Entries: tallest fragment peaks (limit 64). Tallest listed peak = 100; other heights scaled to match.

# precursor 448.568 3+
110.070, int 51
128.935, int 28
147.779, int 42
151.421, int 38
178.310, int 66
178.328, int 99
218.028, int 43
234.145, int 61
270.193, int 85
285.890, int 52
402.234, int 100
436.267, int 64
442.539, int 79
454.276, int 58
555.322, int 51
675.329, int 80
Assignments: {"y2 +SK": 234.145, "y4 +PA": 402.234, "y7 +SGE": 675.329, "b2 +RL": 270.193, "b4 +PS": 454.276, "b5 +T": 555.322, "b4-H2O": 436.267}
Hits:
- RLPSTNSGEPASK (confidence 99%)
Modified residues: none; Elemental formula: C55H94N18O21; Intensity explained: 50%; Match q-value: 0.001; Order not fixed by the main ion series: R1-L2, P3-S4, S7-E9, P10-A11, S12-K13

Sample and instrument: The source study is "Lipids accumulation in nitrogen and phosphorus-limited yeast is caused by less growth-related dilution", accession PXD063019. The study covers Yarrowia lipolytica and Rhodotorula toruloides. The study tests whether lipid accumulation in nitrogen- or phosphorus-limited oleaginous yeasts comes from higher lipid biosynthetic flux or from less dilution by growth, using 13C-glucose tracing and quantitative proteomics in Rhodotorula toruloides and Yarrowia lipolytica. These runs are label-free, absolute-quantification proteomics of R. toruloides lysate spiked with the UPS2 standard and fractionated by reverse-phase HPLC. Sample conditions: strain: IFO0880; material: cells; method: label-free data-dependent acquisition, Orbitrap Fusion Lumos. Cleavage enzyme: trypsin. Ion dissociation was performed by HCD.